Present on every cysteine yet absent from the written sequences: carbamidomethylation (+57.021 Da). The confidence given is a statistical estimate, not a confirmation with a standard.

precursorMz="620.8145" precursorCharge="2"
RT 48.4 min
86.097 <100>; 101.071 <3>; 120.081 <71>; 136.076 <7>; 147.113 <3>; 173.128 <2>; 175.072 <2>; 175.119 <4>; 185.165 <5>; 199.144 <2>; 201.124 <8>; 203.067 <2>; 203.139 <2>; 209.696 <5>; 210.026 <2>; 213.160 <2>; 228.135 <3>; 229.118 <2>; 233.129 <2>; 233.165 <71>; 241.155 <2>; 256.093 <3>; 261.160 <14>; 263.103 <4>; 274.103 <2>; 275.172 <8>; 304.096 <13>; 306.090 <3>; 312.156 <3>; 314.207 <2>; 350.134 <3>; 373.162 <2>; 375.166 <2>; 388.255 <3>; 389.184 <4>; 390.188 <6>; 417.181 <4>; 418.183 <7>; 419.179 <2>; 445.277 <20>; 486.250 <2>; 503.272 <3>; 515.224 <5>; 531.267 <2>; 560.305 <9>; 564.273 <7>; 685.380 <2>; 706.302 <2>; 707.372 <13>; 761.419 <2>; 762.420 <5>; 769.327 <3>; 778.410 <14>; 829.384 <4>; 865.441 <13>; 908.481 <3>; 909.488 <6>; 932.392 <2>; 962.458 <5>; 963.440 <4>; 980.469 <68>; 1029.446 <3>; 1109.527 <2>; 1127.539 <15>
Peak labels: 147.113 is y1 +K; 275.172 is y3 +GA; 388.255 is y4 +L; 445.277 is y5 +G; 560.305 is y6 +D; 707.372 is y7 +F; 778.410 is y8 +A; 865.441 is y9 +S; 980.469 is y10 +N[+0.9840]; 1127.539 is y11 +F; 564.273 is y11²⁺; 261.160 is b2 +IF; 201.124 is y2-NH3; 962.458 is y10-H2O; 963.440 is y10-NH3; 1109.527 is y11-H2O; 233.165 is a2; 175.072 is int N[+0.9840]S-CO; 203.067 is int N[+0.9840]S; 228.135 is int GLG; 256.093 is int N[+0.9840]SA-H2O; 263.103 is int FN[+0.9840]; 274.103 is int N[+0.9840]SA; 350.134 is int FN[+0.9840]S; 86.097 is immonium L/I; 120.081 is immonium F
Leading candidate: IFN[+0.9840]SAFDGLGAK
ID confidence: near certain
Modified residues: deamidation on N3
Chemical formula: C57H85N13O18
Explained intensity: 78%
Backbone bonds with an ion: 10 of 11
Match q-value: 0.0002
From protein: Slr0605 protein (slr0605, P74752)
Location: 154-165
Taxon: Synechocystis sp.
Residues whose order the peaks leave open: G10-A11

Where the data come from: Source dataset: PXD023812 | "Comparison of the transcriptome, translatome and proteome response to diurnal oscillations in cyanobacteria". Organism: Synechocystis sp. PCC 6803 substr. GT-I. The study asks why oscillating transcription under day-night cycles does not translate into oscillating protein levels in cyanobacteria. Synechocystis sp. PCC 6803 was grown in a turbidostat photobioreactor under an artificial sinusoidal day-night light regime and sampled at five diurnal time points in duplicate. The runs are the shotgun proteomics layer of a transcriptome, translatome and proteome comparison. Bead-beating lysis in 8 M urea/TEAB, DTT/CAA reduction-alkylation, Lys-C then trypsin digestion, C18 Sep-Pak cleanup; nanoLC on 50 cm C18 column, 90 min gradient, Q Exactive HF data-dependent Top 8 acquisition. Conditions of this sample: strain: PCC 6803 substrain GT-I; material: cells; medium: BG-11; setting: turbidostat photobioreactor, artificial day-night light regime, 7% CO2. The proteins underwent trypsin digestion. Peptides were fragmented with HCD and the spectra were recorded on Q Exactive HF.